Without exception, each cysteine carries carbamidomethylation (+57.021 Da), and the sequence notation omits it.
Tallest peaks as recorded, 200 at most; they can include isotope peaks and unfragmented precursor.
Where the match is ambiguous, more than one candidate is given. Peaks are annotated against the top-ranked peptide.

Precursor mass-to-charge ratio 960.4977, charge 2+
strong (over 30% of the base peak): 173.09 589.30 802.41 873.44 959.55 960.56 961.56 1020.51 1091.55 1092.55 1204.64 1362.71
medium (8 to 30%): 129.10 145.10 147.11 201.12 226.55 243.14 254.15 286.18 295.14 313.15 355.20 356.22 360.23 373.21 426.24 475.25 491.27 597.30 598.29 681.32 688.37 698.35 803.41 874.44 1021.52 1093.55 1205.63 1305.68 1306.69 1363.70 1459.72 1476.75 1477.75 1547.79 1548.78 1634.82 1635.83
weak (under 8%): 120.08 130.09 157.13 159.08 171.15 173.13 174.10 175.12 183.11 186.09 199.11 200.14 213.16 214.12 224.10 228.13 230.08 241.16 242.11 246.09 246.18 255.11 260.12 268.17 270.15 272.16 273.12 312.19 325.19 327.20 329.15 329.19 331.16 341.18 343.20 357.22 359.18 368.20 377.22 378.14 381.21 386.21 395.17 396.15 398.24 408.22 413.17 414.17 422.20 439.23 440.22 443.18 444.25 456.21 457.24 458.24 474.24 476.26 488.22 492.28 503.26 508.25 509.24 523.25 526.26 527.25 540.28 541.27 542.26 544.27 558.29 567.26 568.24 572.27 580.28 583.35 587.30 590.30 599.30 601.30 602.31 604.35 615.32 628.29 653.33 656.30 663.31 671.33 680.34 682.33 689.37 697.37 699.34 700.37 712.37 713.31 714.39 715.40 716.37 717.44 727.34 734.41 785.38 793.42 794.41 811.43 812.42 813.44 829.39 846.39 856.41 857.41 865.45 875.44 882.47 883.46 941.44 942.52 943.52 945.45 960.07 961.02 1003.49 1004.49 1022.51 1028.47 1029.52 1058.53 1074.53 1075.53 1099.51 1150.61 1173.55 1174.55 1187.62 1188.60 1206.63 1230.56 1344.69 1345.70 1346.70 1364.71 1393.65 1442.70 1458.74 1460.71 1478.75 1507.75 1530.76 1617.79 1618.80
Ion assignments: y1 +K 147.11; y2 +V 246.18; y3 +N 360.23; y4 +D 475.25; y5 +N 589.30; y6 +V 688.37; y7 +N 802.41; y8 +A 873.44; y9 +F 1020.51; y10 +A 1091.55; y11 +I 1204.64; y12 +T 1305.68; y13 +G 1362.71; y14 +N 1476.75; y15 +A 1547.79; y16 +S 1634.82; b2 +TA 173.09; b3 +L 286.18; b4 +S 373.21; b5 +A 444.25; b6 +N 558.29; b7 +G 615.32; y1-H2O 129.10; y1-NH3 130.09; y3-NH3 343.20; y4-H2O 457.24; y5-NH3 572.27; y6-NH3 671.33; y7-NH3 785.38; y8-NH3 856.41; y9-NH3 1003.49; y10-NH3 1074.53; y13-H2O 1344.69; y14-H2O 1458.74; y14-NH3 1459.72; y15-NH3 1530.76; y16-NH3 1617.79; y17-H2O²⁺ 865.45; b3-H2O 268.17; b4-H2O 355.20; b5-H2O 426.24; b6-H2O 540.28; b6-NH3 541.27; b7-H2O 597.30; b7-NH3 598.29; b8-H2O 698.35; b8-NH3 699.34; b9-H2O 811.43; b9-NH3 812.42; b10-H2O 882.47; b10-NH3 883.46; a2 145.10; internal SA 159.08; internal LS-CO 173.13; internal LS-H2O 183.11; internal AN 186.09; internal LS 201.12; internal NV 214.12; internal ND 230.08; internal ALS-H2O 254.15; internal SAN-H2O 255.11; internal ALS 272.16; internal SAN 273.12; internal VND 329.15; imm F 120.08; b2+i 174.10; y4+i 476.26; y5+i 590.30; y6+i 689.37; y7+i 803.41; y8-NH3+i 857.41; y8+i 874.44; y8+2i 875.44; y9-NH3+i 1004.49; y9+i 1021.52; y10-NH3+i 1075.53; y10+i 1092.55; y10+2i 1093.55; y11+i 1205.63; y11+2i 1206.63; y12+i 1306.69; y13-H2O+i 1345.70; y13-H2O+2i 1346.70; y13+i 1363.70; y13+2i 1364.71; y14+i 1477.75; y14+2i 1478.75; y15+i 1548.78; y16-NH3+i 1618.80; y16+i 1635.83
First choice: TALSANGTIAFANVNDNVK 99%
Modifications: none
Formula: C82H134N24O29
Neutral mass: 1918.981 Da
Stretches of unproven order: T1-A2

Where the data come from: The sample material stems from Fervidobacterium pennivorans DSM 9078. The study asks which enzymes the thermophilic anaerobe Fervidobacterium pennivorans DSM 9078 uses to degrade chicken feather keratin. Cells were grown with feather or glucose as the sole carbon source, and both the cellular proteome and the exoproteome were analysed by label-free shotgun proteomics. Conditions of this sample: strain: DSM 9078; genome: CP003260. The proteins underwent trypsin digestion. Instrument for these spectra: Orbitrap Exploris 480.